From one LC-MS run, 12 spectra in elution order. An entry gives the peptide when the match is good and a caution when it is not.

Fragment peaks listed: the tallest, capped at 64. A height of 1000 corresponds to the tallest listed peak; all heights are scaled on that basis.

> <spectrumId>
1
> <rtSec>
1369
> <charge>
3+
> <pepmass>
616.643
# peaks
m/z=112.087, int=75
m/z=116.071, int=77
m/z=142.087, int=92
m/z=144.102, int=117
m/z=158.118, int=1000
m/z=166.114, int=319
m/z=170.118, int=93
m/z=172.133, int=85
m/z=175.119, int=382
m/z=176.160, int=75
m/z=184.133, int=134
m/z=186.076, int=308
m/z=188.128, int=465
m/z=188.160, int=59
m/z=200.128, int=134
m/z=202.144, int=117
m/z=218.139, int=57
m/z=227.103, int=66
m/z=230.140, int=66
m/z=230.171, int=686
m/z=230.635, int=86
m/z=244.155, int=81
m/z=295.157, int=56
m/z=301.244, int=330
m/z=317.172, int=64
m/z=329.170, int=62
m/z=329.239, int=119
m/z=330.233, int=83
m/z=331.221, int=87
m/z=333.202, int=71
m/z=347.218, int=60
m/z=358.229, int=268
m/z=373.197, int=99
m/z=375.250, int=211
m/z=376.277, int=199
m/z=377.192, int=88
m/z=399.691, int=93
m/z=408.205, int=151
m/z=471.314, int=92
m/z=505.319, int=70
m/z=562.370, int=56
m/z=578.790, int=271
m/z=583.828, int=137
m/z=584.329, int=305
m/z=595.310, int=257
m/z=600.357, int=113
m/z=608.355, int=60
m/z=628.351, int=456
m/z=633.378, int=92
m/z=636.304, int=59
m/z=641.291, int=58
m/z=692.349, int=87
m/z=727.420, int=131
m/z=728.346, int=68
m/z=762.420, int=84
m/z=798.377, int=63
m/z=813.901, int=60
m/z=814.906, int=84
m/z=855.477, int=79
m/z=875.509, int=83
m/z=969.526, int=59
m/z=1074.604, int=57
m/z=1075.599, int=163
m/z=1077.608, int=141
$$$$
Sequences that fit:
- (tmt)-VM(ox)TDVAGNPEEERR [0.99]
What each peak is: y1 at 175.119; y2 at 331.221; y2^2+ at 166.114; y3^2+ at 230.635; y4^2+ at 295.157; y6^2+ at 408.205; y10^2+ at 578.790; y11^2+ at 636.304; b1 at 329.239; b4 at 692.349; y6-17 at 798.377; y6-17^2+ at 399.691; b4-64 at 628.351; b5-64 at 727.420; b7-64 at 855.477; b8-64 at 969.526; a1 at 301.244; parent-64^3+ at 595.310; int(PEEER) at 641.291; imm(R-17) at 112.087; tag ion at 230.171

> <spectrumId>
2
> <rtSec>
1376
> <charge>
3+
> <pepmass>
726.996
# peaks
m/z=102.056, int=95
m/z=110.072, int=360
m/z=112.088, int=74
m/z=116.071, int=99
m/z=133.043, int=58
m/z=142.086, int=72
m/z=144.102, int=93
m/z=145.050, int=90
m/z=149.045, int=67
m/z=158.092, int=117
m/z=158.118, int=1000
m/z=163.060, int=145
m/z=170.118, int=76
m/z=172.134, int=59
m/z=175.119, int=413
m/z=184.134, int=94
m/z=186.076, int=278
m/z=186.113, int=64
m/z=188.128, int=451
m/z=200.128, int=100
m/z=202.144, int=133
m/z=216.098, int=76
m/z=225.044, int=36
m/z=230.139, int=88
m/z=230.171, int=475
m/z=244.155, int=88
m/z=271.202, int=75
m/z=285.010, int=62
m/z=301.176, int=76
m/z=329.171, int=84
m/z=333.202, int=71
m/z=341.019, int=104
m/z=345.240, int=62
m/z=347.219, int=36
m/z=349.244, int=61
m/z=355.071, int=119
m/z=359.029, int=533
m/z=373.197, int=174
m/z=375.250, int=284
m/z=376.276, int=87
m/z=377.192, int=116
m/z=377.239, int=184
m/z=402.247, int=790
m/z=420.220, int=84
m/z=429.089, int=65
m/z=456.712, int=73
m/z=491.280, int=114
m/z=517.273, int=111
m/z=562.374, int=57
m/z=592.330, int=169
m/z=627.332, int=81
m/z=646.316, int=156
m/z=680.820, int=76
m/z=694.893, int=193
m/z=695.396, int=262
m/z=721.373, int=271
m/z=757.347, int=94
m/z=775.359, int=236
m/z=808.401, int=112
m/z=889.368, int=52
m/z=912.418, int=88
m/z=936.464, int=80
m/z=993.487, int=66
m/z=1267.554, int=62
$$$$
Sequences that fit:
- (tmt)-FNTESQGC(cam)NHEEDAGVR [0.99]
What each peak is: y1 at 175.119; y4 at 402.247; y5 at 517.273; y6 at 646.316; y7 at 775.359; y8 at 912.418; y8^2+ at 456.712; b1 at 377.239; b2 at 491.280; b3 at 592.330; b4 at 721.373; b5 at 808.401; b6 at 936.464; b7 at 993.487; b9 at 1267.554; b13^2+ at 889.368; y1-17 at 158.092; y7-18 at 757.347; a1 at 349.244; imm(E) at 102.056; imm(H) at 110.072; imm(R-17) at 112.088; imm(C(cam)) at 133.043; tag ion at 230.171

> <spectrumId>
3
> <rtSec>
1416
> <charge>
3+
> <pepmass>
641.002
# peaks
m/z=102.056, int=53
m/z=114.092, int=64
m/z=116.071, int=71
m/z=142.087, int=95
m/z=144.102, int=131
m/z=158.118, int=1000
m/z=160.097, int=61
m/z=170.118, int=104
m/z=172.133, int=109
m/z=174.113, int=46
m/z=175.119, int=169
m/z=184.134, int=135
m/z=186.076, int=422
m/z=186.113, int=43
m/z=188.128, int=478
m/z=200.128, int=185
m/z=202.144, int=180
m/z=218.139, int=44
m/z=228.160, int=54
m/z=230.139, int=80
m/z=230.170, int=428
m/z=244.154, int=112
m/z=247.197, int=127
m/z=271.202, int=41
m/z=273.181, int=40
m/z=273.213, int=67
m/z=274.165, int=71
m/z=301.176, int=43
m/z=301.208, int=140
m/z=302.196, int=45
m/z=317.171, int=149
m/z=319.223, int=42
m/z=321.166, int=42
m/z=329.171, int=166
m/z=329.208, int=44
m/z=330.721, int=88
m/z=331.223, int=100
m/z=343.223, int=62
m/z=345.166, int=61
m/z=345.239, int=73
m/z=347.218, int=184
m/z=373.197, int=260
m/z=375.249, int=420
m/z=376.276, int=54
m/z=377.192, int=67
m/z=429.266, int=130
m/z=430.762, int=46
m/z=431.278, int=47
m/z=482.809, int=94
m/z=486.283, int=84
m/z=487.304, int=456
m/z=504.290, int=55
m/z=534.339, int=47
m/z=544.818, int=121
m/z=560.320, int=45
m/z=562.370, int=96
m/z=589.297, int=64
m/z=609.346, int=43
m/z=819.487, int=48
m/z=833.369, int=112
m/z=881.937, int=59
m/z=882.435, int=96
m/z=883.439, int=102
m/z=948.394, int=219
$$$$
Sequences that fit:
- (tmt)-AQC(cam)EDDLAEK(tmt)QR [0.99]
What each peak is: y1 at 175.119; y3^2+ at 330.721; y5^2+ at 430.762; y6^2+ at 487.304; y7^2+ at 544.818; b1 at 301.208; b2 at 429.266; b3 at 589.297; b5 at 833.369; b6 at 948.394; a1 at 273.213; imm(E) at 102.056; tag ion at 230.170

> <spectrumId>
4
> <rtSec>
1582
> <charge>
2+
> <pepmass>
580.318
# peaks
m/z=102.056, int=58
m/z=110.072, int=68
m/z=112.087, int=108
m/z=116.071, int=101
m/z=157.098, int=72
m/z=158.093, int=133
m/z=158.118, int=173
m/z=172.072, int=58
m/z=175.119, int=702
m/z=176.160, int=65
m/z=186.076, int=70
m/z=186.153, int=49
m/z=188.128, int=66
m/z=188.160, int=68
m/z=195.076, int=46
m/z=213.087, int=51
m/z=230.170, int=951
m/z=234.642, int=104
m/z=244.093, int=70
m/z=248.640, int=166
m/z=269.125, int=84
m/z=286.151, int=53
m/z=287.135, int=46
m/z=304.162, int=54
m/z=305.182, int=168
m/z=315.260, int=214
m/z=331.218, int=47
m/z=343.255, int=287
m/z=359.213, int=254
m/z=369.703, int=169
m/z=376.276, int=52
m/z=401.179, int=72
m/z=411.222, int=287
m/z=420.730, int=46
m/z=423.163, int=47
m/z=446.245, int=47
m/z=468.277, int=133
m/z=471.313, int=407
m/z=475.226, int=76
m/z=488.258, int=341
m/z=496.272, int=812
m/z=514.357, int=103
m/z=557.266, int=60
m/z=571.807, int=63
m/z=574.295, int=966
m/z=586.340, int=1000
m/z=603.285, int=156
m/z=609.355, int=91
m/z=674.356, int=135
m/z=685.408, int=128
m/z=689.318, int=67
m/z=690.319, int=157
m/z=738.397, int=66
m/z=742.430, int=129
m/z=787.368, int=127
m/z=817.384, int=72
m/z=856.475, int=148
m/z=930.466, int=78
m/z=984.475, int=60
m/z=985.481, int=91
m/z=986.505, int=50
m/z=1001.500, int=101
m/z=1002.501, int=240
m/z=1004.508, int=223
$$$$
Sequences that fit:
- (tmt)-LQDVGNER [0.99]
What each peak is: y1 at 175.119; y2 at 304.162; y4 at 475.226; y5 at 574.295; y6 at 689.318; y7 at 817.384; b1 at 343.255; b2 at 471.313; b3 at 586.340; b4 at 685.408; b5 at 742.430; b6 at 856.475; y1-17 at 158.093; y2-18 at 286.151; y2-17 at 287.135; y3-17 at 401.179; y5-17 at 557.266; a1 at 315.260; parent-17^2+ at 571.807; int(VG) at 157.098; int(GN) at 172.072; int(QD) at 244.093; imm(E) at 102.056; imm(R-17) at 112.087; tag ion at 230.170

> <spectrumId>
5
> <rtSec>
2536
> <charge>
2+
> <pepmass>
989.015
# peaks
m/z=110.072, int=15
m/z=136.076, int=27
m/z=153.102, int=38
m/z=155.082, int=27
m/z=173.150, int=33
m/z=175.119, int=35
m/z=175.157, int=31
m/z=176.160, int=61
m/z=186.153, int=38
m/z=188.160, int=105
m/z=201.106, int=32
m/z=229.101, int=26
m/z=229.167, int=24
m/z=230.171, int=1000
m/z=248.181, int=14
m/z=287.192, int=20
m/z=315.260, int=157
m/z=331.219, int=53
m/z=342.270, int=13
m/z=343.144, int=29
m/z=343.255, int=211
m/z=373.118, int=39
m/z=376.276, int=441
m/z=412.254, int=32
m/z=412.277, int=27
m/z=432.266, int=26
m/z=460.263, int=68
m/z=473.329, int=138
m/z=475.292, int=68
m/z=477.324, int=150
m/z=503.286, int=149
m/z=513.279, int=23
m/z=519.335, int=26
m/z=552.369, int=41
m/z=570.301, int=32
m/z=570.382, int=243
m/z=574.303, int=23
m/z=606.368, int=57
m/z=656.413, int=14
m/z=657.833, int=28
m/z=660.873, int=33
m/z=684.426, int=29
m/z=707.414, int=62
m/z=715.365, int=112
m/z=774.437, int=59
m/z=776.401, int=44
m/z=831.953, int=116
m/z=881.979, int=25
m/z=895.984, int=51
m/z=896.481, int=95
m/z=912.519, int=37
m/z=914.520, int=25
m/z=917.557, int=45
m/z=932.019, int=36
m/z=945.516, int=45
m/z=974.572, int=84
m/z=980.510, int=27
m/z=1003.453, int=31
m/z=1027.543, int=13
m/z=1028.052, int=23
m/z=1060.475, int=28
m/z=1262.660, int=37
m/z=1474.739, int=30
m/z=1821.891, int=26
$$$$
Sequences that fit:
- (tmt)-IC(cam)PDC(cam)QGPLTETK(tmt) [0.99]
What each peak is: y1 at 376.276; y2 at 477.324; y3 at 606.368; y4 at 707.414; y6 at 917.557; y7 at 974.572; y9 at 1262.660; y11 at 1474.739; b1 at 343.255; b2 at 503.286; b4 at 715.365; b6 at 1003.453; b7 at 1060.475; a1 at 315.260; a2 at 475.292; int(C(cam)PD) at 373.118; tag ion at 230.171

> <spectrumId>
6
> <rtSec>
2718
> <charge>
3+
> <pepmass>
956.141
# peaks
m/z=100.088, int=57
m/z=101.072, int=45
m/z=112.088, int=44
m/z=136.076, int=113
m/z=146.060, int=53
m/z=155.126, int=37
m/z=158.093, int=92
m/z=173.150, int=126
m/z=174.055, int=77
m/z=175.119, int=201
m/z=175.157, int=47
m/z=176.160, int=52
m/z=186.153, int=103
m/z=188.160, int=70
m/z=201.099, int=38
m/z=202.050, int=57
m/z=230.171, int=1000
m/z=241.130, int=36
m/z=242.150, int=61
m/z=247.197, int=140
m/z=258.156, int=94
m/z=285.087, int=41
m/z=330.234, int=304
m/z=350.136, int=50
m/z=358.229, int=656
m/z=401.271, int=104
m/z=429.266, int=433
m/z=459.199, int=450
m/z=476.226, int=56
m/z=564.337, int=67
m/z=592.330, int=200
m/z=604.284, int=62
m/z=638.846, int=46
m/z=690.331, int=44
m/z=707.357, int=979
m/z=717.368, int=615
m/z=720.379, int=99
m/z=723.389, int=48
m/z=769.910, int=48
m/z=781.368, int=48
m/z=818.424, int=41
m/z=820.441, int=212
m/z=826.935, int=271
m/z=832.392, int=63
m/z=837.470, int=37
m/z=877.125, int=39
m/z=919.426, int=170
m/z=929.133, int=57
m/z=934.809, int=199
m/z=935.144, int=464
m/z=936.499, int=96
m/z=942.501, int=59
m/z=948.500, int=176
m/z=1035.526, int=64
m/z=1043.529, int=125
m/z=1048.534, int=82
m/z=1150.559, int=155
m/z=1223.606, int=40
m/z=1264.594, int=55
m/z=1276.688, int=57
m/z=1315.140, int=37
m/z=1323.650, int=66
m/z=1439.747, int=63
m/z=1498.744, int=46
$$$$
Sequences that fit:
- (tmt)-QAYDLQSDNM(ox)YK(tmt)SDLQWMR [0.60]
- (tmt)-QAYDLQSDNMYK(tmt)SDLQWM(ox)R [0.40]
What each peak is (best match): y1 at 175.119; b1 at 358.229; b2 at 429.266; b3 at 592.330; b4 at 707.357; b5 at 820.441; b6 at 948.500; b7 at 1035.526; b8 at 1150.559; b9 at 1264.594; y1-17 at 158.093; b4-17 at 690.331; a1 at 330.234; a2 at 401.271; a3 at 564.337; parent-64^3+ at 934.809; int(LQ) at 242.150; int(AYD) at 350.136; int(YK(tmt)SD) at 723.389; imm(Q) at 101.072; imm(R-17) at 112.088; imm(Y) at 136.076; tag ion at 230.171; parent-64^3+ isotope at 935.144

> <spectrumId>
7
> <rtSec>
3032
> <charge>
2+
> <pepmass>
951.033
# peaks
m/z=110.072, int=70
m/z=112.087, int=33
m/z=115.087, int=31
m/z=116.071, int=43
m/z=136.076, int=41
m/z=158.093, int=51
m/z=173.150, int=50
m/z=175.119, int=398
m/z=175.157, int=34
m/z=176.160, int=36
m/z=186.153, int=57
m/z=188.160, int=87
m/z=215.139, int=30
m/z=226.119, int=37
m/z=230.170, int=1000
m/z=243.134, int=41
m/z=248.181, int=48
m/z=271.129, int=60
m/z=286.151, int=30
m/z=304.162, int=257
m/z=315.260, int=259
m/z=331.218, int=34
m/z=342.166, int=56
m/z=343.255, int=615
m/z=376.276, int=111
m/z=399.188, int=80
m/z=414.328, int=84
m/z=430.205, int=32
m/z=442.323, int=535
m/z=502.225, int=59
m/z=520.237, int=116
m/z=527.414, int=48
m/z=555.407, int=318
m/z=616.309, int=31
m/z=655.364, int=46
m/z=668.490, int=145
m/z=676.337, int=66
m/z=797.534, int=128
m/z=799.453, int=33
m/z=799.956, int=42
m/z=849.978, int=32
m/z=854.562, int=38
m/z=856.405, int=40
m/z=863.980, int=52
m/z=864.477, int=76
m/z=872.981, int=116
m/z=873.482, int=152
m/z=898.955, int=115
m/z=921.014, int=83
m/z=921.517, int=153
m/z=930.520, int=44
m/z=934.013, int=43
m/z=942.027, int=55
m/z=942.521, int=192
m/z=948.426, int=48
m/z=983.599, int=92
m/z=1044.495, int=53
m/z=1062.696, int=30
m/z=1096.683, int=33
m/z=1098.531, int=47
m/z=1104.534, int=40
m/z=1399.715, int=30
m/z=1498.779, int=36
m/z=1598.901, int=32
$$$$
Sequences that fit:
- (tmt)-LVILEGELERSEER [0.99]
What each peak is: y1 at 175.119; y2 at 304.162; y4 at 520.237; y5 at 676.337; y9 at 1104.534; b1 at 343.255; b2 at 442.323; b3 at 555.407; b4 at 668.490; b5 at 797.534; b6 at 854.562; b7 at 983.599; b8 at 1096.683; b12^2+ at 799.453; b13^2+ at 863.980; y1-17 at 158.093; y2-18 at 286.151; y4-18 at 502.225; a1 at 315.260; a2 at 414.328; a3 at 527.414; parent-18^2+ at 942.027; parent-17^2+ at 942.521; int(LE-28) at 215.139; int(LE) at 243.134; imm(R-17) at 112.087; tag ion at 230.170; b12^2+ isotope at 799.956; b13^2+ isotope at 864.477

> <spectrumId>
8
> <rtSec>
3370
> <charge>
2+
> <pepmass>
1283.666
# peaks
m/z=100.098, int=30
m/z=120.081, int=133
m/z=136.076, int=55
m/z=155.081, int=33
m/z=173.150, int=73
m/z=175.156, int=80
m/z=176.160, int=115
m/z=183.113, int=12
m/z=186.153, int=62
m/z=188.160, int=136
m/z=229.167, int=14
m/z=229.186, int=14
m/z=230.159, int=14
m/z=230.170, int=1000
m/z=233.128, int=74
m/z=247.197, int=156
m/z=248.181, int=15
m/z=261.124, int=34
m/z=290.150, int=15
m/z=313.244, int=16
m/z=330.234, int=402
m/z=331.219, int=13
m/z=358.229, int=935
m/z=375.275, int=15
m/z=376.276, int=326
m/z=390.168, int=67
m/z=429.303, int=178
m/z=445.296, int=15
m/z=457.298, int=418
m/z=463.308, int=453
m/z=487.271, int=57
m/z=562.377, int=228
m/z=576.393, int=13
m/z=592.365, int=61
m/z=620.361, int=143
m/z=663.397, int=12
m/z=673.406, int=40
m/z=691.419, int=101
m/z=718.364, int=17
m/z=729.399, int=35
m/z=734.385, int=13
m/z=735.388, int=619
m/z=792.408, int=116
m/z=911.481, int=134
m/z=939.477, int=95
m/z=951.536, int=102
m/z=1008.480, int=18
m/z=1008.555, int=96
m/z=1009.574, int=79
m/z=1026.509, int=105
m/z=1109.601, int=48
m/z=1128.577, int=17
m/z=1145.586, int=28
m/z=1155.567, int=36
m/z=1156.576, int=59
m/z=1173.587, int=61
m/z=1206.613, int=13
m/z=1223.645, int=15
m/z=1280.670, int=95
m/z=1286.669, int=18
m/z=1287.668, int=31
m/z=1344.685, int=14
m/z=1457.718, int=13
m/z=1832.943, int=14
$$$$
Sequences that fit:
- (tmt)-QVYDGFSFIGNTGPYEVSK(tmt) [0.99]
What each peak is: y1 at 376.276; y2 at 463.308; y3 at 562.377; y4 at 691.419; y6 at 951.536; y7 at 1008.555; y8 at 1109.601; y9 at 1223.645; y10 at 1280.670; b1 at 358.229; b2 at 457.298; b3 at 620.361; b4 at 735.388; b5 at 792.408; b6 at 939.477; b7 at 1026.509; b8 at 1173.587; b9 at 1286.669; b11 at 1457.718; y2-18 at 445.296; y4-18 at 673.406; y9-17 at 1206.613; b4-17 at 718.364; b8-18 at 1155.567; a1 at 330.234; a2 at 429.303; a3 at 592.365; a6 at 911.481; a8 at 1145.586; int(GP) at 155.081; int(PY-28) at 233.128; int(PY) at 261.124; int(PYE) at 390.168; imm(F) at 120.081; imm(Y) at 136.076; tag ion at 230.170

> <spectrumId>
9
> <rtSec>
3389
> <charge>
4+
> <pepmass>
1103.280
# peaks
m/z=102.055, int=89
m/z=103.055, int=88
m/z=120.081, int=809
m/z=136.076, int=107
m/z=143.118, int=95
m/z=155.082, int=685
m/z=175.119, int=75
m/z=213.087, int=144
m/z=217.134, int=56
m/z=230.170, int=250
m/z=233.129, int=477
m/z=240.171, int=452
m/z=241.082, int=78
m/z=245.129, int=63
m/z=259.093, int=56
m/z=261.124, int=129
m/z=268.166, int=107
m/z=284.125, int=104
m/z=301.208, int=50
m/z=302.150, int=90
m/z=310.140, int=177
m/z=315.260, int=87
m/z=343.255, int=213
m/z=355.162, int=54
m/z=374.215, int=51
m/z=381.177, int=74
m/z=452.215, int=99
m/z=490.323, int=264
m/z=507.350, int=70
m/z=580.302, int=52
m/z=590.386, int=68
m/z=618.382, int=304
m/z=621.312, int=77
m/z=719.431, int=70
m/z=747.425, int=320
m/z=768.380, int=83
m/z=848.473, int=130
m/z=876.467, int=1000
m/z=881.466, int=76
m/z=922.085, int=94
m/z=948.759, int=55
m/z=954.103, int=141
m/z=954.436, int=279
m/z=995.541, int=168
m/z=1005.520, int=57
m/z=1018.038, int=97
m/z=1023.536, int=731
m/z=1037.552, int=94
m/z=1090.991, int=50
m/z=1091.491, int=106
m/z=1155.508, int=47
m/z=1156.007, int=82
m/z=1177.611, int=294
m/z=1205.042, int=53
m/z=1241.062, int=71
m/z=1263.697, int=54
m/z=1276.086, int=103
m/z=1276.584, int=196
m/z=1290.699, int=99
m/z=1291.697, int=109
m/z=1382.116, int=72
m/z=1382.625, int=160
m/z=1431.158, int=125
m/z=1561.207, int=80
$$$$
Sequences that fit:
- (tmt)-LFQEEFPGIPYPPDAAVEC(cam)HRGEC(cam)QSEGVLFFQGNR [0.99]
What each peak is: y1 at 175.119; y5 at 621.312; y6 at 768.380; y7 at 881.466; y9 at 1037.552; y18^2+ at 1090.991; y19^2+ at 1155.508; y20^2+ at 1205.042; y22^2+ at 1276.086; y24^2+ at 1382.116; y25^3+ at 954.103; b1 at 343.255; b2 at 490.323; b3 at 618.382; b4 at 747.425; b5 at 876.467; b6 at 1023.536; b8 at 1177.611; b9 at 1290.699; b6-18 at 1005.520; a1 at 315.260; a3 at 590.386; a4 at 719.431; a5 at 848.473; a6 at 995.541; int(PG) at 155.082; int(PD) at 213.087; int(FP-28) at 217.134; int(PY-28) at 233.129; int(EE-18) at 241.082; int(FP) at 245.129; int(EE) at 259.093; int(PY) at 261.124; int(PGI) at 268.166; int(PDA) at 284.125; int(FPG) at 302.150; int(PPD) at 310.140; int(PDAA) at 355.162; int(PPDA) at 381.177; int(PPDAA) at 452.215; imm(E) at 102.055; imm(F) at 120.081; imm(Y) at 136.076; tag ion at 230.170; y25^3+ isotope at 954.436; y18^2+ isotope at 1091.491; y19^2+ isotope at 1156.007; y22^2+ isotope at 1276.584; b9 isotope at 1291.697; y24^2+ isotope at 1382.625

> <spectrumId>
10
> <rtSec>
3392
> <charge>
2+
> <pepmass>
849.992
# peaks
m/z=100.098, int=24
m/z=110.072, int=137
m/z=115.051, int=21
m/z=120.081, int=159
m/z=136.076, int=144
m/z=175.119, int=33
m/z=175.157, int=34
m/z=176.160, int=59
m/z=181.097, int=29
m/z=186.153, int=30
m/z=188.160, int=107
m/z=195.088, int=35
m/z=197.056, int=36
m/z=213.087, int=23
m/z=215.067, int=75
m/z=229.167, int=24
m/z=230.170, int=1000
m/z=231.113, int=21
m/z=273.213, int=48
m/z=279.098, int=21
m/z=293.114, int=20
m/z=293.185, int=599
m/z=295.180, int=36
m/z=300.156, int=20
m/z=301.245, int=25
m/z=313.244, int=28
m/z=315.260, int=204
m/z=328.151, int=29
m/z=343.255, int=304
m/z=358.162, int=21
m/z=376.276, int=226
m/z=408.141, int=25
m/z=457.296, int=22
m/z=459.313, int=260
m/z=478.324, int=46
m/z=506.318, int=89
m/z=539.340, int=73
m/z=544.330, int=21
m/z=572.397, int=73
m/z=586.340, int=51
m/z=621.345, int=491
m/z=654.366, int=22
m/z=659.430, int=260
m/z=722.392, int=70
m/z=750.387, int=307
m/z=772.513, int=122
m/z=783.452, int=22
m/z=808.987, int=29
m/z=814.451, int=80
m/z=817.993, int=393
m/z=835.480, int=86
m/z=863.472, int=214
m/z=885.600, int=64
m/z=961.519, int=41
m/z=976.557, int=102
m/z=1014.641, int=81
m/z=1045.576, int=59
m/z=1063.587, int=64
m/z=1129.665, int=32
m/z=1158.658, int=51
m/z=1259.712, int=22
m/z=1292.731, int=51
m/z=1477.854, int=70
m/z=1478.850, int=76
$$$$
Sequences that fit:
- (tmt)-LYDEIISLM(ox)K(tmt) [0.99]
What each peak is: y1 at 376.276; b1 at 343.255; b2 at 506.318; b3 at 621.345; b4 at 750.387; b5 at 863.472; b6 at 976.557; b7 at 1063.587; y2-64 at 459.313; y3-64 at 572.397; y4-64 at 659.430; y5-64 at 772.513; y6-64 at 885.600; y7-64 at 1014.641; y8-64 at 1129.665; y9-64 at 1292.731; b7-18 at 1045.576; b8-18 at 1158.658; b9-64 at 1259.712; a1 at 315.260; a2 at 478.324; a4 at 722.392; a5 at 835.480; parent-64^2+ at 817.993; int(DEI) at 358.162; int(YDE) at 408.141; imm(Y) at 136.076; tag ion at 230.170

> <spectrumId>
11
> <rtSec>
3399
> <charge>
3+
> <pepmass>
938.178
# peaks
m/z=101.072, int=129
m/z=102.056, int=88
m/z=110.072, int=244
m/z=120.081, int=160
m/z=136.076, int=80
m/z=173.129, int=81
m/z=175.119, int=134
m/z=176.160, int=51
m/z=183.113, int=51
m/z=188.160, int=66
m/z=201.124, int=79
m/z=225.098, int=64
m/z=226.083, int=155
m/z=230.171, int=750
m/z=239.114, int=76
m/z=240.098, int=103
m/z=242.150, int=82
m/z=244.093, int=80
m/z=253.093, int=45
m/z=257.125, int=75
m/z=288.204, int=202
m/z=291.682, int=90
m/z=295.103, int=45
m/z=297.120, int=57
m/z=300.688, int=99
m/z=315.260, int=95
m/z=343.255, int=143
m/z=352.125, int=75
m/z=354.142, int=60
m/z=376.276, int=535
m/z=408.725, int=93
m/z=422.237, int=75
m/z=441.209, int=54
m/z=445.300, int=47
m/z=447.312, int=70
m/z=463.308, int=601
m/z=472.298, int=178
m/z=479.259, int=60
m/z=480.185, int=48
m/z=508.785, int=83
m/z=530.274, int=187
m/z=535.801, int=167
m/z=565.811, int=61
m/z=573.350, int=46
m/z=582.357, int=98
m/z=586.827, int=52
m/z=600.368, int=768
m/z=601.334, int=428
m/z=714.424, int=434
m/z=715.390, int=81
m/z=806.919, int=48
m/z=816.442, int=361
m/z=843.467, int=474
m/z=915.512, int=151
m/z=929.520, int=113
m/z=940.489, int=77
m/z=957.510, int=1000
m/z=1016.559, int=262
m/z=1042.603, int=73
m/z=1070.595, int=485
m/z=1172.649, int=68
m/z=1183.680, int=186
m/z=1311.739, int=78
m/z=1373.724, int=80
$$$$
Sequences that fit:
- (tmt)-IEELENLLQQGGSGVTVTDHSK(tmt) [0.99]
What each peak is: y1 at 376.276; y2 at 463.308; y3 at 600.368; y3^2+ at 300.688; y4 at 715.390; y5 at 816.442; y5^2+ at 408.725; y6 at 915.512; y7 at 1016.559; y7^2+ at 508.785; y9 at 1172.649; y9^2+ at 586.827; y12 at 1373.724; b1 at 343.255; b2 at 472.298; b3 at 601.334; b4 at 714.424; b5 at 843.467; b6 at 957.510; b7 at 1070.595; b8 at 1183.680; b9 at 1311.739; y2-18 at 445.300; y3-18 at 582.357; y3-18^2+ at 291.682; b6-17 at 940.489; a1 at 315.260; a3 at 573.350; a6 at 929.520; a7 at 1042.603; int(VT-28) at 173.129; int(VT-18) at 183.113; int(VT) at 201.124; int(HS) at 225.098; int(EN-18) at 226.083; int(LQ) at 242.150; int(EN) at 244.093; int(DH) at 253.093; int(QQ) at 257.125; int(TDH) at 354.142; imm(Q) at 101.072; imm(E) at 102.056; imm(H) at 110.072; tag ion at 230.171

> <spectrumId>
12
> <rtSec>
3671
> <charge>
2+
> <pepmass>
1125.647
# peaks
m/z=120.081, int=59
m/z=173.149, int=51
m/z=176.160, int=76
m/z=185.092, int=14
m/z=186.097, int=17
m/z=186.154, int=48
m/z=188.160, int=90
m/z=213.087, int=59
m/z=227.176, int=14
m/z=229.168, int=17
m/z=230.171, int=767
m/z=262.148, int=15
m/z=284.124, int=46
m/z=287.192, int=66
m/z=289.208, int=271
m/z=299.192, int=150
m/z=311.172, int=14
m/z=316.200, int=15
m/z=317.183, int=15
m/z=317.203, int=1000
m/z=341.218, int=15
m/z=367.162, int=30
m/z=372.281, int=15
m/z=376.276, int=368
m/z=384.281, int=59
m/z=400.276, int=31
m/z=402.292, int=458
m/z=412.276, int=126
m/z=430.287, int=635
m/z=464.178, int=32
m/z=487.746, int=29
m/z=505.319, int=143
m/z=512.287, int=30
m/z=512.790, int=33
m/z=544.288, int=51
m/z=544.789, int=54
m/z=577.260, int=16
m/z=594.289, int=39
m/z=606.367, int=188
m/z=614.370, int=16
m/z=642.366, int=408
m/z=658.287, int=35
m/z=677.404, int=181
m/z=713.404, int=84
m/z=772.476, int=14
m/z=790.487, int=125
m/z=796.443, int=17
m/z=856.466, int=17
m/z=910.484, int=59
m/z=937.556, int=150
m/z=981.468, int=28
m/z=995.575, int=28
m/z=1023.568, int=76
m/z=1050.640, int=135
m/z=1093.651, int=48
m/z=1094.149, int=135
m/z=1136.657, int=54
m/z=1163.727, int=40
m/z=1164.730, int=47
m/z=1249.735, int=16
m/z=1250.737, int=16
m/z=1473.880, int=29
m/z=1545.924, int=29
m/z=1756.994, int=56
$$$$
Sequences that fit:
- (tmt)-SIPDAM(ox)NLILFLATEK(tmt) [0.99]
What each peak is: y1 at 376.276; y2 at 505.319; y3 at 606.367; y4 at 677.404; y5 at 790.487; y6 at 937.556; y7 at 1050.640; y8 at 1163.727; b1 at 317.203; b2 at 430.287; b4 at 642.366; b5 at 713.404; y5-18 at 772.476; y11-64 at 1473.880; b2-18 at 412.276; b6-64 at 796.443; b7-64 at 910.484; b8-64 at 1023.568; b9-64 at 1136.657; b10-64 at 1249.735; a1 at 289.208; a2 at 402.292; a4 at 614.370; parent-64^2+ at 1093.651; int(PD-28) at 185.092; int(PD) at 213.087; int(LI) at 227.176; int(PDA) at 284.124; int(NLI) at 341.218; int(PDAM(ox)NL) at 658.287; imm(F) at 120.081; tag ion at 230.171; y8 isotope at 1164.730; b10-64 isotope at 1250.737

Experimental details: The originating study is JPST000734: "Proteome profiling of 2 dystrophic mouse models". The origin of the sample is Mus musculus. Conditions of this sample: strain: C57BL/6 background; material: tibialis anterior muscle; health: mixed: healthy and Duchenne muscular dystrophy models; time: 16 weeks of age; multiplexed genotypes: wild type, mdx, mdx52 (3 mice each); fraction: IEF fraction 39. The peptides come from proteins digested with trypsin. The instrument in this experiment was Q Exactive; ions were fragmented by HCD.